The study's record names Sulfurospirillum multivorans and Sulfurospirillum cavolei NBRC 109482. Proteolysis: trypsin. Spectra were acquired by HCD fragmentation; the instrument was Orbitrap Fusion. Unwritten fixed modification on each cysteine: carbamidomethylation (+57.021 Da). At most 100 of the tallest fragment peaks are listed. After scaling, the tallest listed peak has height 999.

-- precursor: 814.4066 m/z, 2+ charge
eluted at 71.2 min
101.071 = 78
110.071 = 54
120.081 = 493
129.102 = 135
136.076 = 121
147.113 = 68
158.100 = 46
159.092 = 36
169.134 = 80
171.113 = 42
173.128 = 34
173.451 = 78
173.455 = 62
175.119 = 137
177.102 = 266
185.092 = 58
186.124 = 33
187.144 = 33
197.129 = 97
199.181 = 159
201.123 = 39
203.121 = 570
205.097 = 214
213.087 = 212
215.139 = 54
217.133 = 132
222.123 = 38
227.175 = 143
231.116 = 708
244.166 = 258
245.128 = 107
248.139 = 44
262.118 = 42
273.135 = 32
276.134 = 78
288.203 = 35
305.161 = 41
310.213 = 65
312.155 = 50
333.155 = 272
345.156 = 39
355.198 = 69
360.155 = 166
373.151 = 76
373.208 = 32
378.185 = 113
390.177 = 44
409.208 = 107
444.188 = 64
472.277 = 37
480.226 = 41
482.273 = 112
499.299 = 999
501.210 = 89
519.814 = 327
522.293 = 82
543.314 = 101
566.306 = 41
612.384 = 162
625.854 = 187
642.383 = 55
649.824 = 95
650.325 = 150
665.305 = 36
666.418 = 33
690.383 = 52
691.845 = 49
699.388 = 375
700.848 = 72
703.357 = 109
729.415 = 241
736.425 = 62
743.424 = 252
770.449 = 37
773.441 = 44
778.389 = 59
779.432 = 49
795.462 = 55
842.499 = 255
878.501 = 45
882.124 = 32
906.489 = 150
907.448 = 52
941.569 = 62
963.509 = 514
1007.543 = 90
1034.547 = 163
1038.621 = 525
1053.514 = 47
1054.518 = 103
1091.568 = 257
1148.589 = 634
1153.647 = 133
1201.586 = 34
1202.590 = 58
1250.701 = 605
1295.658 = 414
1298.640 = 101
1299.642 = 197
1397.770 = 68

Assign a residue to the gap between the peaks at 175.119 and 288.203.
The observed gap, 113.084, agrees with the residue mass of leucine or isoleucine (L/I), 113.084.

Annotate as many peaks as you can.
175.119 y1; 288.203 y2; 499.299 y4; 612.384 y5; 743.424 y6; 906.489 y7; 963.509 y8; 1034.547 y9; 1091.568 y10; 1148.589 y11; 1295.658 y12; 205.097 b2; 333.155 b3; 480.226 b4; 665.305 b7; 482.273 y4-NH3; 177.102 a2; 305.161 a3; 262.118 internal FGG; 390.177 internal QFGG; 101.071 Q immonium; 120.081 F immonium; 136.076 Y immonium

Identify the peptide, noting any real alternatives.
GFQFGGAGYMIPNIR
Assignment confidence: secure
Looks chimeric with: MVFPDPVISVAVEPK [z=2] - 147.113 y1; 231.116 b2; 244.166 y2; 373.208 y3; 378.185 b3; 472.277 y4; 543.314 y5; 642.383 y6; 729.415 y7; 842.499 y8; 941.569 y9; 1038.621 y10; 1153.647 y11; 1250.701 y12; 1397.770 y13